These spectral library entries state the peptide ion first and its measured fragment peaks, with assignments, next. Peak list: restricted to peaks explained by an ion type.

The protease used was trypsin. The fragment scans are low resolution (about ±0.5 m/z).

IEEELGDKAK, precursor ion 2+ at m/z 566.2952
215.10, 22% "a2" | 218.14, 6% "y2" | 243.08, 36% "b2" | 328.23, 9% "y3-H2O" | 346.20, 23% "y3" | 372.14, 14% "b3" | 445.19, 26% "y8^2" | 461.23, 10% "y4" |
473.21, 5% "a4" | 483.22, 7% "b4-H2O" | 500.27, 11% "y5-H2O" | 501.21, 26% "b4" | 509.69, 29% "y9^2" | 518.28, 51% "y5" | 519.29, 11% "y5 M+1" | 557.23, 28% "prec-H2O^2" |
614.31, 9% "b5" | 631.36, 29% "y6" | 632.34, 12% "y6 M+1" | 760.40, 29% "y7" | 761.38, 14% "y7 M+1" | 786.36, 22% "b7" | 787.36, 6% "b7 M+1" | 871.45, 11% "y8-H2O" |
889.41, 100% "y8" | 985.41, 13% "b9" | 986.48, 6% "b9 M+1" | 1018.46, 13% "y9" | 1019.50, 6% "y9 M+1"
Certainty: 99%